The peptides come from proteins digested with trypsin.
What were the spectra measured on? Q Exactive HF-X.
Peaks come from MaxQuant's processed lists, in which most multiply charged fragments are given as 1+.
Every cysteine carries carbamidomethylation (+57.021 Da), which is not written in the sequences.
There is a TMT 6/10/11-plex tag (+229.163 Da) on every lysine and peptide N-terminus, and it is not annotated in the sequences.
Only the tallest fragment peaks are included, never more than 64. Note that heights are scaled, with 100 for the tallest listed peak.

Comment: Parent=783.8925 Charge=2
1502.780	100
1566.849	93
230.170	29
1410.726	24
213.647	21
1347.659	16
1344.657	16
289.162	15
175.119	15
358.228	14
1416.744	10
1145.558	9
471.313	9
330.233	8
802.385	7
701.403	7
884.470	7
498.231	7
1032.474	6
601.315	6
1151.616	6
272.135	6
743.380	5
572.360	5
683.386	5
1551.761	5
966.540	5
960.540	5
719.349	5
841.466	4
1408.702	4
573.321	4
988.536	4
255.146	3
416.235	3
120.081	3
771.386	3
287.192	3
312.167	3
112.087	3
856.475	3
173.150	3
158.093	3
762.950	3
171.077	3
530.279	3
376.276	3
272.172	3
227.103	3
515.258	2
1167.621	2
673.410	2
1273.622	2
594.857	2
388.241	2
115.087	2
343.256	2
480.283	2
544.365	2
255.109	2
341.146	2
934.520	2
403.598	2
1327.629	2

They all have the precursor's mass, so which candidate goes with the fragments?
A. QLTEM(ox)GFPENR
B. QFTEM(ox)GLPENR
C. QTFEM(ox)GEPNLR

A - QLTEM(ox)GFPENR. Count the b and y ions that match: 8 for A, 4 for B and 2 for C.

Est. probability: 0.99
Fragment matches:
230.170,tag ion
289.162,y2
175.119,y1
358.228,b1
1145.558,y10-CH4SO
471.313,b2
330.233,a1
802.385,y7-CH4SO
701.403,b4
498.231,y4-NH3
1032.474,y9-CH4SO
272.135,y2-NH3
572.360,b3
683.386,b4-H2O
719.349,y6
841.466,b6-CH4SO
988.536,b7-CH4SO
120.081,imm. F
112.087,imm. R-NH3
158.093,y1-NH3
515.258,y4
673.410,a4
544.365,a3